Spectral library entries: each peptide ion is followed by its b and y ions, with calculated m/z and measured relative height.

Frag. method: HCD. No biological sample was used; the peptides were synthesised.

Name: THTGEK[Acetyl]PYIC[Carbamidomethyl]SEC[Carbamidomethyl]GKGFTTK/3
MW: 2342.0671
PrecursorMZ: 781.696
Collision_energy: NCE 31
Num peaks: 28
147.113 180 y1
239.114 999 b2
248.160 100 y2
340.162 280 b3
348.669 220 b6 2+
349.208 150 y3
397.196 80 b7 2+
449.726 100 y8 2+
478.727 60 b8 2+
526.226 190 b5
553.298 250 y5
557.763 80 y10 2+
637.779 190 y11 2+
694.321 70 y12 2+
696.331 819 b6
738.414 310 y7
824.379 589 y14 2+
898.445 310 y8
909.432 300 y15 2+
956.447 460 b8
1002.464 210 y17 2+
1027.488 100 y9
1052.988 390 y18 2+
1069.531 250 b9
1114.520 480 y10
1274.550 839 y11
1387.634 280 y12
1647.750 330 y14

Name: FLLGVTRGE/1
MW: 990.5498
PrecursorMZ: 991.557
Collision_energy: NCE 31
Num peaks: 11
261.160 500 b2
361.183 180 y3
374.244 170 b3
431.265 569 b4
462.231 220 y4
530.334 320 b5
618.321 310 y6
631.381 140 b6
731.405 220 y7
787.482 999 b7
844.504 819 b8

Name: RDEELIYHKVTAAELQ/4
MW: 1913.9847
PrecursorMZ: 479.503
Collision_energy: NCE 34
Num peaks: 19
147.076 999 y1
260.160 81 y2
272.135 97 b2
401.178 97 b3
485.925 64 b12 3+
509.604 48 b13 3+
528.759 64 b8 2+
530.221 483 b4
552.618 48 b14 3+
592.807 338 b9 2+
642.341 226 b10 2+
643.305 628 b5
692.865 161 b11 2+
728.383 338 b12 2+
756.389 419 b6
763.902 306 b13 2+
828.423 290 b14 2+
919.452 290 b7
1056.511 290 b8

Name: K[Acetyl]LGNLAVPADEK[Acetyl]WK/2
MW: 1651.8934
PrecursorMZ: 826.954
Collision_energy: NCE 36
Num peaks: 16
147.113 30 y1
284.197 240 b2
333.192 150 y2
341.218 190 b3
455.261 170 b4
503.298 240 y3
568.345 110 b5
632.340 180 y4
639.382 40 b6
747.367 100 y5
818.404 50 y6
915.457 999 y7
1014.525 160 y8
1085.563 120 y9
1198.647 40 y10
1369.711 40 y12

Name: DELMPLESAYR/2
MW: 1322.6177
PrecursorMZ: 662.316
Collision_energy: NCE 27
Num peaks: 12
245.077 410 b2
358.161 519 b3
409.219 10 y3
418.219 170 y7 2+
483.739 60 y8 2+
489.201 40 b4
496.251 40 y4
625.294 40 y5
738.378 30 y6
835.431 999 y7
966.471 140 y8
1079.555 40 y9

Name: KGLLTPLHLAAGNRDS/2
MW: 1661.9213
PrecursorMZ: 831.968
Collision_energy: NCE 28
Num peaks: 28
186.124 30 b2
299.208 90 b3
412.292 190 b4
470.733 40 y9 2+
513.340 320 b5
548.242 70 y5
575.802 100 y11 2+
610.392 10 b6
619.279 120 y6
626.326 60 y12 2+
682.868 30 y13 2+
690.317 210 y7
721.933 40 b14 2+
723.476 50 b7
739.410 70 y14 2+
767.920 230 y15 2+
779.447 210 b15 2+
803.401 190 y8
860.535 70 b8
940.460 190 y9
973.619 90 b9
1044.656 30 b10
1053.544 60 y10
1115.693 30 b11
1150.596 999 y11
1251.644 240 y12
1364.728 70 y13
1534.834 10 y15

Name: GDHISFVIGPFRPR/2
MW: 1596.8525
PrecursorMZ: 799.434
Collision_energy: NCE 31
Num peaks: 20
175.119 40 y1
272.172 70 y2
310.115 230 b3
423.199 90 b4
510.231 40 b5
588.338 20 y10 2+
644.880 40 y11 2+
657.299 30 b6
672.394 30 y5
713.409 999 y12 2+
729.415 90 y6
756.367 80 b7
842.500 70 y7
869.452 40 b8
926.473 20 b9
941.568 30 y8
1088.636 30 y9
1175.668 100 y10
1288.752 30 y11
1326.695 30 b12

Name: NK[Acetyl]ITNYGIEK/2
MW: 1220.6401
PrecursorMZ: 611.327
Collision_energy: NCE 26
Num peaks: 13
147.113 30 y1
276.155 90 y2
285.156 849 b2
389.239 10 y3
398.240 250 b3
446.261 70 y4
499.287 10 b4
554.306 110 y9 2+
609.324 80 y5
723.367 110 y6
776.394 10 b6
824.415 799 y7
937.499 999 y8